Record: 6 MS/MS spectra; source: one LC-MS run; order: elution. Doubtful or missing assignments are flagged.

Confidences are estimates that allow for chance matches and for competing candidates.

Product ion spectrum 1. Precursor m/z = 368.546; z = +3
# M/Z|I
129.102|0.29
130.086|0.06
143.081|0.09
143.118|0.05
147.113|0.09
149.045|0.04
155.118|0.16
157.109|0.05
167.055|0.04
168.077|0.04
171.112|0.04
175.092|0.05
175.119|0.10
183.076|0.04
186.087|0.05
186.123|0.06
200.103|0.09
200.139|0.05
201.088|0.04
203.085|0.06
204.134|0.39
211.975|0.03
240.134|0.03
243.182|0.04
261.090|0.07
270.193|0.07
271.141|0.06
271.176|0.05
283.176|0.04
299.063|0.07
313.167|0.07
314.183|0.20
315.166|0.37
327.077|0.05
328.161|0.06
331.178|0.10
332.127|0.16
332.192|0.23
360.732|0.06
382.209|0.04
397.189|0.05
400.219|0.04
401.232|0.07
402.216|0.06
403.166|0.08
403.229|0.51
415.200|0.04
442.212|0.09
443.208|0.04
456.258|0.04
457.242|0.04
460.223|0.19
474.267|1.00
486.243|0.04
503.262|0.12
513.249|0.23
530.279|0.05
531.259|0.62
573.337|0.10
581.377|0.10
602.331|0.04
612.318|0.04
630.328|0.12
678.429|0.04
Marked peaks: 147.113: y1+ +K, 474.267: y8++, 270.193: b2+ +RL, 401.232: b3+ +M, 530.279: b4+ +E, 129.102: y1-H2O+, 130.086: y1-NH3+, 513.249: b4-NH3+, 332.127: int. MEA
Possible identities:
#1 RLMEAEKVK: 0.40
#2 other: 0.60

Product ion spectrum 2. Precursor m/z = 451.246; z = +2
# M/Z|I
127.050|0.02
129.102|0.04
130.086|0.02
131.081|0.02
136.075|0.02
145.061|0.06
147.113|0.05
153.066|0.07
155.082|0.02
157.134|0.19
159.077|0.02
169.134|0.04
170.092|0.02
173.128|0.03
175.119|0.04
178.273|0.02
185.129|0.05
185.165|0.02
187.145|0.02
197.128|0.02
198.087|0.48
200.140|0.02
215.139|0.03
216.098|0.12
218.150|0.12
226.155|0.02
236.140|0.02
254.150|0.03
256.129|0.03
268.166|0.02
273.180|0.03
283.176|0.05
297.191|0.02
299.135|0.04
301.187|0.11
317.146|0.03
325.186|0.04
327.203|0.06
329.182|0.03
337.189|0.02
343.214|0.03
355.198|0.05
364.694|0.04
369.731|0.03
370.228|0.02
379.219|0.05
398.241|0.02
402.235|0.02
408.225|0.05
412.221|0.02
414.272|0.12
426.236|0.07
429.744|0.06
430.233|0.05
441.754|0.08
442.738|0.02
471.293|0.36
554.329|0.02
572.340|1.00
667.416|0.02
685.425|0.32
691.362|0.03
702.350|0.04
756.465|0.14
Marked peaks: 175.119: y1+ +R, 343.214: y3+ +AP, 430.233: y4+ +S, 702.350: y8+, 200.140: b2+ +KA, 442.738: precursor-NH3++
Possible identities:
#1 KAGAGSSAPR: 0.20
#2 PKDM[Oxidation]LGPK: 0.05
#3 other: 0.75
The evidence is split between these peptides.
Apparently also in the isolation window: GSAITGPVAK (2+), giving 145.061: b2+, 147.113: y1+, 216.098: b3+, 218.150: y2+, 329.182: b4+, 414.272: y4+, 471.293: y5+, 572.340: y6+, 685.425: y7+, 756.465: y8+

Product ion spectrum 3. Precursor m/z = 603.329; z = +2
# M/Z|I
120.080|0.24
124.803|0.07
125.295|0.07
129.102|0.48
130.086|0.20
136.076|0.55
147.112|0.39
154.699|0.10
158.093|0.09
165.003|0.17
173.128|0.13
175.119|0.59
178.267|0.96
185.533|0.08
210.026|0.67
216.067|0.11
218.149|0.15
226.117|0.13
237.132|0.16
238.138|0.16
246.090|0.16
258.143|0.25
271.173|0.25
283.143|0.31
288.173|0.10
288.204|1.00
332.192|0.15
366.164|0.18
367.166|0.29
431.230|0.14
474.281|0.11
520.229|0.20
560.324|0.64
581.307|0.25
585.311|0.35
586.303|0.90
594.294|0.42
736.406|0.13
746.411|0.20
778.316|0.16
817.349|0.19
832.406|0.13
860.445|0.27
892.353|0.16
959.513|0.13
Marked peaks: none made
Possible identities: no reliable match

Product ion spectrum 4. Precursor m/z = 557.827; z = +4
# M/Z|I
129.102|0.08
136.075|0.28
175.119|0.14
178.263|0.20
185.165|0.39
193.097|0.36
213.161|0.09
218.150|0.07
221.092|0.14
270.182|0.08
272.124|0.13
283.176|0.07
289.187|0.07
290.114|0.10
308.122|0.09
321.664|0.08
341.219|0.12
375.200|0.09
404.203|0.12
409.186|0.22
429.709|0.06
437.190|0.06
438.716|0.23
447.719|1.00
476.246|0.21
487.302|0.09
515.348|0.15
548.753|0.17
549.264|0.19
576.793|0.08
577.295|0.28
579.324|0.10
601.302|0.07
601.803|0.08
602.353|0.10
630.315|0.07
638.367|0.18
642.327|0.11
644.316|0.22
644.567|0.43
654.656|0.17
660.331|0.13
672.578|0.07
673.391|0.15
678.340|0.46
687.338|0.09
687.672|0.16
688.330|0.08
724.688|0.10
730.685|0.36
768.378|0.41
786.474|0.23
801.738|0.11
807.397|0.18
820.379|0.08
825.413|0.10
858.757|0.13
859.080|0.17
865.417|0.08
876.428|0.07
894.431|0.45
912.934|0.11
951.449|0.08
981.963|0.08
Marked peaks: none made
Possible identities: no reliable match

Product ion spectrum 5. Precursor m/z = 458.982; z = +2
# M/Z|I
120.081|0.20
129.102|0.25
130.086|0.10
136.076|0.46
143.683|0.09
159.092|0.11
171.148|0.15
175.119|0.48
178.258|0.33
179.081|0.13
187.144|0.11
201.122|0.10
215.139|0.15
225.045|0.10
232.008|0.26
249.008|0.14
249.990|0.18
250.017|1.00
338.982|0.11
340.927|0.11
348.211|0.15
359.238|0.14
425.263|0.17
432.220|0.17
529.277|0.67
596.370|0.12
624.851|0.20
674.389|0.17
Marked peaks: none made
Possible identities: no reliable match

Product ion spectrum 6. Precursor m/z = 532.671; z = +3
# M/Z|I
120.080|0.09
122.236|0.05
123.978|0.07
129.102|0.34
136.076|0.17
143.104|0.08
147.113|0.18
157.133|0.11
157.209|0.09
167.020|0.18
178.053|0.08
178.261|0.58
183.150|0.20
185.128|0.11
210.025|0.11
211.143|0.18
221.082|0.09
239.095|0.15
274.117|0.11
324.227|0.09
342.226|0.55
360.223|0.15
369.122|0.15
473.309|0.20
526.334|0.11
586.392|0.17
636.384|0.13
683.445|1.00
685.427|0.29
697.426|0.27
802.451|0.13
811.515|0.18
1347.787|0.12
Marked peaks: none made
Possible identities: no confident match
Part of the spectrum fits: IAKPLSSLTPLIAAAK (3+), giving 147.113: y1+, 185.128: b2+, 360.223: y4+, 473.309: y5+, 586.392: y6+, 683.445: y7+, 697.426: b7+

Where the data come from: Taxon: Mus musculus. Sample conditions: material: brain; time: adult; extract: 80S ribosome (monosome) proteins. Protein cleavage by trypsin. Spectra were recorded on Orbitrap Fusion Lumos using HCD fragmentation.